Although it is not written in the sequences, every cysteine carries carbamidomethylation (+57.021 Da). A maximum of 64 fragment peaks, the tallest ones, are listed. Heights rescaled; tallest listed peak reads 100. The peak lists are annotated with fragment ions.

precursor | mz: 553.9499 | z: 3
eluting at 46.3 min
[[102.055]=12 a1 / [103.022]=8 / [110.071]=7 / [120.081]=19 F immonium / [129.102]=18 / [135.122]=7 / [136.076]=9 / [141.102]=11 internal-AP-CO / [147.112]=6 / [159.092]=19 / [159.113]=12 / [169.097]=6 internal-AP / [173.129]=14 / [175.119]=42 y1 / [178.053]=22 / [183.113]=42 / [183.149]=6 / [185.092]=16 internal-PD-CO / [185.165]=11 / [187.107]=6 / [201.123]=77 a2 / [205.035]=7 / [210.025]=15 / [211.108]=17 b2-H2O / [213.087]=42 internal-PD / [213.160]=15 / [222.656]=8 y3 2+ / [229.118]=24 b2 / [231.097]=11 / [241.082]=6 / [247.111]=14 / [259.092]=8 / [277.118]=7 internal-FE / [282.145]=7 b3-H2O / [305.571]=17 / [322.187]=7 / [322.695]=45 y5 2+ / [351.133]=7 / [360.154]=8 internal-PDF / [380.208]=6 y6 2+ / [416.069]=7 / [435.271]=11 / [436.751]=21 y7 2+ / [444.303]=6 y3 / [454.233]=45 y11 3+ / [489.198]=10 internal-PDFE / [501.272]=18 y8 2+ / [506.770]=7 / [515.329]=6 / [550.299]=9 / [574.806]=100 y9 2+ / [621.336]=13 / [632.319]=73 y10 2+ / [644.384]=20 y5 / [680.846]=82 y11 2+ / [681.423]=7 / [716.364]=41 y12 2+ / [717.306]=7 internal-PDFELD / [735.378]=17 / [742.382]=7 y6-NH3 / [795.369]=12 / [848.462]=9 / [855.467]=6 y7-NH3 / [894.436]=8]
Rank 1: EVAPDFELDAELRR
Certainty: 0.99
Calculated mass: 1658.8264 Da
Precursor mass error: +0.9 ppm
Intensity explained: 66%
Cleavages seen: 10 of 13
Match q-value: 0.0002
Protein: Titin (Ttn, A2ASS6)
Organism: Mus musculus
Residues whose order the peaks leave open: E1-V2, A10-E11, L12-R13

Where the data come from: The sample material stems from Mus musculus. Recorded for this sample: treatment: pulsed SILAC heavy lysine diet. The protease here was trypsin. Method used for fragmentation: HCD.